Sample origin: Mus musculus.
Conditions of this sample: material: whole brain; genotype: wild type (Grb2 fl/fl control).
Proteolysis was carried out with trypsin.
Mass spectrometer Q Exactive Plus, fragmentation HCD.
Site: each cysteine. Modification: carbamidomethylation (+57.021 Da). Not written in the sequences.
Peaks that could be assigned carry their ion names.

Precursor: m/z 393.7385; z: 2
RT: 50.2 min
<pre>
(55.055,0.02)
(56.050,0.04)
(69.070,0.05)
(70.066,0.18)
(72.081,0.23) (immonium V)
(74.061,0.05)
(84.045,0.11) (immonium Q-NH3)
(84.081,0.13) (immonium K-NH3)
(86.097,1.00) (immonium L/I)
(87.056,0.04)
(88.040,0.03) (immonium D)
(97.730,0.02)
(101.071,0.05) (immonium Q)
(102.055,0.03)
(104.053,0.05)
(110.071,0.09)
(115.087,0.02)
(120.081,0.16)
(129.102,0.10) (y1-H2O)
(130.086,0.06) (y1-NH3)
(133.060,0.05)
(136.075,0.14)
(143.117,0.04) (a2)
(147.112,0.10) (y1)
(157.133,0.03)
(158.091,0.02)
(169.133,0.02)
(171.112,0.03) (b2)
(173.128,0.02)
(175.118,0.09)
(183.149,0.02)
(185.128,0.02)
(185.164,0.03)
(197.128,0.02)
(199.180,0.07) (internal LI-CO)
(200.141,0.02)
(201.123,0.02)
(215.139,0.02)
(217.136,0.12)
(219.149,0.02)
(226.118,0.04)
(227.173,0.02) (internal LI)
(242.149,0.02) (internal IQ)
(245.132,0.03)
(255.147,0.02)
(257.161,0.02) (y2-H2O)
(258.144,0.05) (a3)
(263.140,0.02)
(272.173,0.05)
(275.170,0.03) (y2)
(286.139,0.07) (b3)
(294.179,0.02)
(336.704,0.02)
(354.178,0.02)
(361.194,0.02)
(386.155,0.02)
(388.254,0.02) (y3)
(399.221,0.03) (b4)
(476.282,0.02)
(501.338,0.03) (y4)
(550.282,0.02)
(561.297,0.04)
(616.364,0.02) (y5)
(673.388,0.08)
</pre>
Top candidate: AVDLIQK - unlikely, 20% or IGDILQK - unlikely, 20% or LGDILQK - unlikely, 20% or LGDLLQK - unlikely, 20%
Neutral mass: 785.462 Da